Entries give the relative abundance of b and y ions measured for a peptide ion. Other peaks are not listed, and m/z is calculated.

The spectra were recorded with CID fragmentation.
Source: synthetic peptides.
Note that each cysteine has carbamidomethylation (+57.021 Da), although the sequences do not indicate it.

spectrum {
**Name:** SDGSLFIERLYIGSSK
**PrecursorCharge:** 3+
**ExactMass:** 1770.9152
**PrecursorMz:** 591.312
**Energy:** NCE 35
|Product m/z|relative abundance|annotation|
|-----|-----|-----|
|785.435|100|y(14)^2|
|713.409|32|y(12)^2|
|656.867|29|y(11)^2|
|583.332|16|y(10)^2|
|526.790|11|y(9)^2|
|654.346|8|y(6)|
|756.925|8|y(13)^2|
|842.949|6|y(15)^2|
|491.282|6|y(5)|
|559.796|5|b(10)^2|
|203.066|5|b(2)|
|503.254|5|b(9)^2|
|767.430|4|y(7)|
|378.198|4|y(4)|
|462.269|4|y(8)^2|
|641.327|3|b(11)^2|
|697.869|2|b(12)^2|
|460.204|2|b(5)|
|347.120|1|b(4)|
|260.088|1|b(3)|
|607.272|1|b(6)|
|720.356|1|b(7)|
|849.399|1|b(8)|
|813.412|1|b(15)^2|
|327.676|1|y(6)^2|
|321.177|1|y(3)|
|1118.584|1|b(10)|
|769.896|1|b(14)^2|
|1005.500|1|b(9)|
|234.145|1|y(2)|
|246.145|1|y(5)^2|
|384.219|1|y(7)^2|
|1052.573|1|y(9)|
|923.531|1|y(8)|
}

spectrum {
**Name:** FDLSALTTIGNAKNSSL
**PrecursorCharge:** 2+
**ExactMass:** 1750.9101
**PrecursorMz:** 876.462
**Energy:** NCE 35
|Product m/z|relative abundance|annotation|
|-----|-----|-----|
|790.405|100|y(8)|
|1105.585|35|y(11)|
|767.399|28|b(15)^2|
|903.489|27|y(9)|
|849.435|27|b(8)|
|1004.537|26|y(10)|
|810.915|25|b(16)^2|
|733.384|22|y(7)|
|548.304|19|y(5)|
|619.341|15|y(6)|
|745.415|15|y(15)^2|
|802.928|14|y(16)^2|
|1218.669|13|y(12)|
|1204.621|13|b(12)|
|647.340|12|b(6)|
|962.519|12|b(9)|
|1332.716|9|b(13)|
|748.388|8|b(7)|
|1289.706|7|y(13)|
|534.256|6|b(5)|
|420.209|5|y(4)|
|1133.584|4|b(11)|
|1019.541|4|b(10)|
|1376.738|4|y(14)|
|1446.759|4|b(14)|
|723.883|4|b(14)^2|
|688.873|3|y(14)^2|
|1533.791|3|b(15)|
|463.219|2|b(4)|
|376.187|2|b(3)|
|645.357|1|y(13)^2|
|263.103|1|b(2)|
|306.166|1|y(3)|
|553.296|1|y(11)^2|
|452.248|1|y(9)^2|
|1489.822|1|y(15)|
|1620.823|1|b(16)|
|1604.849|1|y(16)|
}

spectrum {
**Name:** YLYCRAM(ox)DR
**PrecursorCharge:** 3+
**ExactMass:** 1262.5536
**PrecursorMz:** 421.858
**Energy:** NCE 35
|Product m/z|relative abundance|annotation|
|-----|-----|-----|
|494.210|100|y(7)^2|
|550.752|16|y(8)^2|
|277.155|14|b(2)|
|412.679|14|y(6)^2|
|545.228|4|b(8)^2|
|175.119|3|y(1)|
|332.663|1|y(5)^2|
|440.218|1|b(3)|
|600.249|1|b(4)|
|378.679|1|b(5)^2|
|487.715|1|b(7)^2|
|290.146|1|y(2)|
|508.218|1|y(4)|
|437.181|1|y(3)|
|827.387|1|b(6)|
|219.094|1|y(3)^2|
|756.350|1|b(5)|
|664.320|1|y(5)|
|145.577|1|y(2)^2|
}

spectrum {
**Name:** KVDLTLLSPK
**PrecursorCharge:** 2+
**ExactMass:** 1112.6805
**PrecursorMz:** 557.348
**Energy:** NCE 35
|Product m/z|relative abundance|annotation|
|-----|-----|-----|
|886.524|100|y(8)|
|985.593|80|y(9)|
|771.497|32|y(7)|
|870.529|25|b(8)|
|331.198|24|y(3)|
|658.413|24|y(6)|
|783.497|18|b(7)|
|244.166|15|y(2)|
|343.198|14|b(3)|
|444.282|7|y(4)|
|228.171|6|b(2)|
|670.413|5|b(6)|
|967.582|4|b(9)|
|456.282|4|b(4)|
|484.295|1|b(9)^2|
|443.766|1|y(8)^2|
|435.768|1|b(8)^2|
|493.300|1|y(9)^2|
|386.252|1|y(7)^2|
|279.168|1|b(5)^2|
|279.186|1|y(5)^2|
|392.252|1|b(7)^2|
}

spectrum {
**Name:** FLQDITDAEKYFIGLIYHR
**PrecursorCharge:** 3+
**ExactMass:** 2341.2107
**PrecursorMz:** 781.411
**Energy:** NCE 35
|Product m/z|relative abundance|annotation|
|-----|-----|-----|
|758.431|100|y(6)|
|1041.536|88|y(17)^2|
|863.452|82|y(14)^2|
|977.507|71|y(16)^2|
|755.414|37|y(12)^2|
|736.359|35|b(12)^2|
|701.409|32|y(5)|
|588.325|30|y(4)|
|1033.484|28|b(9)|
|871.515|27|y(7)|
|812.928|24|y(13)^2|
|662.825|22|b(11)^2|
|718.377|21|b(6)|
|877.954|21|b(15)^2|
|1098.078|21|y(18)^2|
|475.241|20|y(3)|
|655.374|19|y(10)^2|
|581.293|18|b(10)^2|
|1084.557|16|b(18)^2|
|919.994|15|y(15)^2|
|719.896|14|y(11)^2|
|617.329|13|b(5)|
|904.441|13|b(8)|
|1018.583|11|y(8)|
|934.496|10|b(16)^2|
|591.327|10|y(9)^2|
|389.218|9|b(3)|
|504.245|8|b(4)|
|821.412|8|b(14)^2|
|261.160|6|b(2)|
|312.178|6|y(2)|
|833.404|5|b(7)|
|1324.642|5|b(11)|
|1161.579|5|b(10)|
|792.901|5|b(13)^2|
|436.261|5|y(7)^2|
|1584.794|3|b(13)|
|1181.647|3|y(9)|
|351.208|2|y(5)^2|
|1641.816|2|b(14)|
|238.124|1|y(3)^2|
|1309.742|1|y(10)|
|1624.848|1|y(13)|
|1438.784|1|y(11)|
}

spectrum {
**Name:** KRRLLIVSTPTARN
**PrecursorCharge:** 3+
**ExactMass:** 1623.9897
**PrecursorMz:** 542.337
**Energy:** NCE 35
|Product m/z|relative abundance|annotation|
|-----|-----|-----|
|558.299|100|y(5)|
|746.379|86|y(7)|
|440.316|47|b(7)^2|
|668.925|46|b(12)^2|
|633.406|36|b(11)^2|
|390.782|33|b(6)^2|
|483.832|29|b(8)^2|
|659.347|29|y(6)|
|461.247|26|y(4)|
|845.448|26|y(8)|
|670.904|23|y(12)^2|
|279.653|18|y(5)^2|
|334.240|17|b(5)^2|
|441.304|16|b(3)|
|534.356|14|b(9)^2|
|360.199|10|y(3)|
|277.698|8|b(4)^2|
|221.156|7|b(3)^2|
|373.693|7|y(7)^2|
|423.227|6|y(8)^2|
|958.532|6|y(9)|
|780.557|5|b(6)|
|285.203|4|b(2)|
|536.311|4|y(10)^2|
|1071.616|4|y(10)|
|667.473|4|b(5)|
|330.177|4|y(6)^2|
|554.389|3|b(4)|
|592.854|3|y(11)^2|
|879.625|3|b(7)|
|1184.700|3|y(11)|
|582.882|2|b(10)^2|
|289.162|2|y(2)|
|231.127|2|y(4)^2|
|966.657|1|b(8)|
|1067.705|1|b(9)|
}

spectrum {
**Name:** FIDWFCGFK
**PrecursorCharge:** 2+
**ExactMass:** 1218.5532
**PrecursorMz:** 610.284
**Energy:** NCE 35
|Product m/z|relative abundance|annotation|
|-----|-----|-----|
|959.408|100|y(7)|
|658.302|20|y(5)|
|844.381|17|y(6)|
|261.160|15|b(2)|
|511.233|11|y(4)|
|562.266|9|b(4)|
|376.187|9|b(3)|
|1073.455|9|b(8)|
|351.203|5|y(3)|
|709.334|4|b(5)|
|1072.492|3|y(8)|
|480.208|3|y(7)^2|
|869.365|3|b(6)|
|536.750|3|y(8)^2|
|294.181|2|y(2)|
|926.387|1|b(7)|
|256.120|1|y(4)^2|
}

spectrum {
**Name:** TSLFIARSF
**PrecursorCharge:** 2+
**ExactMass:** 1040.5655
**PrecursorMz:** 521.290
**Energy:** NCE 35
|Product m/z|relative abundance|annotation|
|-----|-----|-----|
|480.257|100|y(4)|
|593.341|96|y(5)|
|740.409|86|y(6)|
|789.462|48|b(7)|
|449.239|40|b(4)|
|562.324|35|b(5)|
|409.219|34|y(3)|
|853.493|34|y(7)|
|427.250|31|y(7)^2|
|253.118|26|y(2)|
|876.494|22|b(8)|
|438.751|15|b(8)^2|
|302.171|15|b(3)|
|189.087|11|b(2)|
|633.361|11|b(6)|
|166.086|10|y(1)|
|395.235|4|b(7)^2|
|940.525|1|y(8)|
|370.708|1|y(6)^2|
|470.766|1|y(8)^2|
|297.174|1|y(5)^2|
}

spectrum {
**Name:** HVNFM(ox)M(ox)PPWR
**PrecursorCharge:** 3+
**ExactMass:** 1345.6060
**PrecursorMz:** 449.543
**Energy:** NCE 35
|Product m/z|relative abundance|annotation|
|-----|-----|-----|
|396.662|100|b(6)^2|
|555.304|75|y(4)|
|323.144|54|b(5)^2|
|645.281|28|b(5)|
|351.673|25|y(5)^2|
|278.156|24|y(4)^2|
|702.339|23|y(5)|
|498.246|20|b(4)|
|425.191|13|y(6)^2|
|458.251|13|y(3)|
|792.317|12|b(6)|
|605.281|11|y(9)^2|
|586.754|8|b(9)^2|
|175.119|6|y(1)|
|361.198|5|y(2)|
|237.135|2|b(2)|
|181.103|1|y(2)^2|
}

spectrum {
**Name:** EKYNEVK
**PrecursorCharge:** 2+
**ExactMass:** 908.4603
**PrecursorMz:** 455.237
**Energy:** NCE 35
|Product m/z|relative abundance|annotation|
|-----|-----|-----|
|652.330|100|y(5)|
|246.181|99|y(2)|
|664.294|71|b(5)|
|390.716|68|y(6)^2|
|375.224|44|y(3)|
|332.650|33|b(5)^2|
|763.362|15|b(6)|
|421.208|15|b(3)|
|489.267|13|y(4)|
|147.113|12|y(1)|
|535.251|10|b(4)|
|258.145|10|b(2)|
|245.137|5|y(4)^2|
|268.129|3|b(4)^2|
}

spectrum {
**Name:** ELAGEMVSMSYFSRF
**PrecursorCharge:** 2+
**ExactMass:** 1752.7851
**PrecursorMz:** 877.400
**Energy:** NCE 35
|Product m/z|relative abundance|annotation|
|-----|-----|-----|
|1024.456|100|y(8)|
|794.860|51|b(14)^2|
|806.383|48|y(6)|
|1123.524|30|y(9)|
|556.288|29|y(4)|
|730.344|29|b(7)|
|1254.565|26|y(10)|
|719.351|26|y(5)|
|937.424|25|y(7)|
|409.219|14|y(3)|
|756.336|12|y(13)^2|
|948.417|11|b(9)|
|1035.448|10|b(10)|
|1440.629|10|y(12)|
|631.276|9|b(6)|
|817.376|9|b(8)|
|1345.580|7|b(12)|
|500.235|6|b(5)|
|322.187|5|y(2)|
|1511.666|5|y(13)|
|1198.512|4|b(11)|
|1432.612|4|b(13)|
|1383.607|2|y(11)|
|812.879|2|y(14)^2|
|314.171|1|b(3)|
|371.193|1|b(4)|
|1588.713|1|b(14)|
|469.215|1|y(7)^2|
}

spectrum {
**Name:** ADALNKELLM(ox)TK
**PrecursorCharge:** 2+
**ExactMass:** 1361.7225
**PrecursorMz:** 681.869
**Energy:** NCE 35
|Product m/z|relative abundance|annotation|
|-----|-----|-----|
|588.836|100|y(10)^2|
|992.544|16|y(8)|
|750.407|16|y(6)|
|878.502|11|y(7)|
|621.364|10|y(5)|
|508.280|9|y(4)|
|968.541|8|b(9)|
|395.196|7|y(3)|
|258.108|6|b(3)|
|553.318|6|y(9)^2|
|496.776|6|y(8)^2|
|855.457|5|b(8)|
|248.160|5|y(2)|
|1115.577|5|b(10)|
|742.373|5|b(7)|
|485.235|3|b(5)|
|646.350|3|y(11)^2|
|371.193|2|b(4)|
|613.330|2|b(6)|
|1216.624|2|b(11)|
|1105.629|2|y(9)|
|558.292|1|b(10)^2|
|1176.666|1|y(10)|
|428.232|1|b(8)^2|
|608.816|1|b(11)^2|
|1291.693|1|y(11)|
}

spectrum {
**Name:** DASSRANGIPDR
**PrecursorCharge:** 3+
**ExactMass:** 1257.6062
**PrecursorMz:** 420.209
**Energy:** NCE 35
|Product m/z|relative abundance|annotation|
|-----|-----|-----|
|387.199|100|y(3)|
|536.778|94|y(10)^2|
|436.715|40|b(9)^2|
|187.071|21|b(2)|
|493.262|14|y(9)^2|
|194.103|10|y(3)^2|
|557.304|6|y(5)|
|371.696|6|y(7)^2|
|759.338|5|b(8)|
|542.755|5|b(11)^2|
|380.173|4|b(8)^2|
|274.103|4|b(3)|
|572.297|3|y(11)^2|
|175.119|3|y(1)|
|449.746|3|y(8)^2|
|742.384|2|y(7)|
|485.241|2|b(10)^2|
|517.237|2|b(5)|
|250.645|2|y(4)^2|
|500.283|2|y(4)|
|336.177|2|y(6)^2|
|290.146|2|y(2)|
|872.422|2|b(9)|
|351.662|1|b(7)^2|
|588.274|1|b(6)|
|361.135|1|b(4)|
|671.347|1|y(6)|
|702.317|1|b(7)|
|294.640|1|b(6)^2|
|259.122|1|b(5)^2|
|898.485|1|y(8)|
|145.577|1|y(2)^2|
}

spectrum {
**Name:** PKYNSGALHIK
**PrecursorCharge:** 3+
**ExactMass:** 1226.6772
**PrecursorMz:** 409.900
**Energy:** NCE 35
|Product m/z|relative abundance|annotation|
|-----|-----|-----|
|389.218|100|b(3)|
|510.340|87|y(4)|
|541.293|39|b(10)^2|
|484.751|33|b(9)^2|
|501.772|31|y(9)^2|
|397.256|23|y(3)|
|565.819|22|y(10)^2|
|226.155|16|b(2)|
|581.377|14|y(5)|
|363.219|13|y(7)^2|
|638.398|13|y(6)|
|147.113|11|y(1)|
|319.703|9|y(6)^2|
|260.197|9|y(2)|
|291.192|7|y(5)^2|
|503.261|6|b(4)|
|324.161|6|b(6)^2|
|255.674|6|y(4)^2|
|725.430|5|y(7)|
|295.650|5|b(5)^2|
|359.680|4|b(7)^2|
|199.132|3|y(3)^2|
|839.473|3|y(8)|
|252.134|3|b(4)^2|
|718.352|3|b(7)|
|647.315|2|b(6)|
|590.293|2|b(5)|
|420.240|2|y(8)^2|
|831.436|1|b(8)|
|195.113|1|b(3)^2|
|968.495|1|b(9)|
|416.222|1|b(8)^2|
|1002.537|1|y(9)|
}